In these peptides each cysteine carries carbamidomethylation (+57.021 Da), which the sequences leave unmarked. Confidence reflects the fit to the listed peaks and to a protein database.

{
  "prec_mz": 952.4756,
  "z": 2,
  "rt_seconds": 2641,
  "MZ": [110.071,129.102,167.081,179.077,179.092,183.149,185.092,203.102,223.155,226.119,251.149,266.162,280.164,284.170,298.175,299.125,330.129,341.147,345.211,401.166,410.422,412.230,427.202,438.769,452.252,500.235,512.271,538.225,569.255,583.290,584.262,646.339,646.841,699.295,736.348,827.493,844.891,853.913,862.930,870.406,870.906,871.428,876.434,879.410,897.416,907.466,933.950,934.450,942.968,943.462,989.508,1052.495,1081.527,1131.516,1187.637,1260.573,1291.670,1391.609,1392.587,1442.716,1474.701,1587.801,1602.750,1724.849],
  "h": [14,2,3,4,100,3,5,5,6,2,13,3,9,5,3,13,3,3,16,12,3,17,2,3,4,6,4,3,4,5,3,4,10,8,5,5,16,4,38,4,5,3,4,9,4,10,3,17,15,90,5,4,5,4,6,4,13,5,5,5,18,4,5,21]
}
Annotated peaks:
| m/z | ion |
|---|---|
| 284.170 | y2+ |
| 412.230 | y4+ |
| 876.434 | y8+ |
| 989.508 | y9+ |
| 1187.637 | y11+ |
| 1474.701 | y14+ |
| 1587.801 | y15+ |
| 1724.849 | y16+ |
| 862.930 | y16++ |
| 879.410 | b16++ |
| 129.102 | y1-H2O+ |
| 266.162 | y2-H2O+ |
| 853.913 | y16-H2O++ |
| 299.125 | b2-H2O+ |
| 584.262 | b5-H2O+ |
| 699.295 | b6-H2O+ |
| 897.416 | b8-H2O+ |
| 1602.750 | b15-H2O+ |
| 870.406 | b16-H2O++ |
| 943.462 | precursor-H2O++ |
| 185.092 | internal TT-H2O |
| 203.102 | internal TT |
| 223.155 | internal HL-CO |
| 251.149 | internal HL |
| 330.129 | internal DDV |
| 401.166 | internal LGDD |
| 110.071 | immonium H |
| 870.906 | b16-H2O++ isotope |
Best hit: (+42.01)-HHLGDDVVLFTTDGAHK [strong, 90%]
Modifications: acetylation on the N-terminus
Theoretical neutral mass: 1902.9224 Da
Mass error: +7.5 ppm
Intensity explained: 51%
Bonds covered: 9 of 16
Order not fixed by the main ion series: G4-D6, F10-D13, G14-A15

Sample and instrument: Derived from Homo sapiens. Protein cleavage by trypsin. Fragmentation mode: HCD.